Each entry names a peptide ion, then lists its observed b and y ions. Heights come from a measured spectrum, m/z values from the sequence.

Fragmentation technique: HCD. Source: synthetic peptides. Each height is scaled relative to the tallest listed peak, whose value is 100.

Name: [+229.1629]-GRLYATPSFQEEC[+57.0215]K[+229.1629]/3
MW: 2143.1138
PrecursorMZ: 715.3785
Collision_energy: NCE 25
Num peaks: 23
268.657 9 y2++
376.276 48 y1
395.742 7 b5++
446.266 27 b6++
461.729 11 y5++
536.306 75 y2
538.309 39 b8++
611.843 45 b9++
627.305 40 y8++
665.349 92 y3
675.872 100 b10++
677.829 9 y9++
740.393 82 b11++
794.392 77 y4
804.915 73 b12++
884.930 15 b13++
891.525 27 b6
922.450 42 y5
1069.519 10 y6
1075.610 14 b8
1156.551 17 y7
1222.678 22 b9
1253.603 21 y8

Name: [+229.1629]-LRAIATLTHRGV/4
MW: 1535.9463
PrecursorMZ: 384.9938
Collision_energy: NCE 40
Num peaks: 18
118.086 4 y1
175.108 3 y2
234.638 31 y4++
250.181 55 b2++
285.161 4 y5++
285.700 39 b3++
331.209 52 y3
342.242 69 b4++
343.254 24 b1
377.760 74 b5++
428.284 57 b6++
468.268 100 y4
484.826 7 b7++
569.315 74 y5
682.399 11 y6
683.477 14 b4
754.514 11 b5
855.561 11 b6

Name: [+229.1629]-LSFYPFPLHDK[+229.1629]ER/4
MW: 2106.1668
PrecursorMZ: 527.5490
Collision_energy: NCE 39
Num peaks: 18
175.119 6 y1
305.173 1 y5+++
331.213 6 y3++
343.254 5 b1
375.219 4 y7+++
388.727 3 y4++
430.286 22 b2
457.256 12 y5++
513.798 9 y6++
562.325 100 y7++
577.355 49 b3
635.859 15 y8++
661.419 4 y3
684.385 28 y9++
740.418 32 b4
776.446 2 y4
913.505 2 y5
1123.642 2 y7

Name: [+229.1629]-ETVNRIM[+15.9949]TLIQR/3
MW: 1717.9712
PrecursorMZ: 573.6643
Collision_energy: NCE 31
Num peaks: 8
175.119 100 y1
415.240 33 b5++
529.346 33 y4
559.329 67 b3
630.393 33 y5
652.366 67 b9++
708.908 67 b10++
772.937 67 b11++

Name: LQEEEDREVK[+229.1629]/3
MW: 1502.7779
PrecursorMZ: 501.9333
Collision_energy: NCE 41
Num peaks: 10
242.150 21 b2
376.276 78 y1
380.748 79 y4++
438.261 53 y5++
475.344 42 y2
502.782 36 y6++
567.304 57 y7++
604.387 40 y3
631.825 100 y8++
695.854 35 y9++

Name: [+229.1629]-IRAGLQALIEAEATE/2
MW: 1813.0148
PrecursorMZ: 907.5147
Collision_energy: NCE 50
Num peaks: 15
148.060 46 y1
249.108 26 y2
343.254 26 b1
470.301 100 b7++
499.355 14 b2
526.843 54 b8++
570.393 2 b3
583.385 12 b9++
627.414 7 b4
647.906 5 b10++
683.424 5 b11++
740.498 28 b5
868.557 42 b6
939.594 40 b7
1052.678 16 b8